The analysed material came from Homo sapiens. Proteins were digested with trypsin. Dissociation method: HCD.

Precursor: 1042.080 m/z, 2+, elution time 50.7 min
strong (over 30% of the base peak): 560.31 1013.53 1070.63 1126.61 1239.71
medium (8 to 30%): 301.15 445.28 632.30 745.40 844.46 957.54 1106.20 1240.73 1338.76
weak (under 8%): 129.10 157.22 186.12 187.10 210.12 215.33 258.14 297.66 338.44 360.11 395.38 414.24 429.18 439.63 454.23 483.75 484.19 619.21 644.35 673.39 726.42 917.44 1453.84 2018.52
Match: GKDLSMIVLLPNEIDGLQK
Confidence: very high, 99%
Theoretical neutral mass: 2082.1395 Da | Bond coverage: 11 of 18 | Neutral mass: 2082.145 Da
Annotation: y1-18 (129.10) | b2 (186.12) | y2-17 (258.14) | b3 (301.15) | b4 (414.24) | y4 (445.28) | int LPNE (454.23) | y5 (560.31) | b6 (632.30) | y6 (673.39) | y13^2 (726.42) | b7 (745.40) | b8 (844.46) | b9 (957.54) | y9 (1013.53) | b10 (1070.63) | y10 (1126.61) | y11 (1239.71) | y12 (1338.76)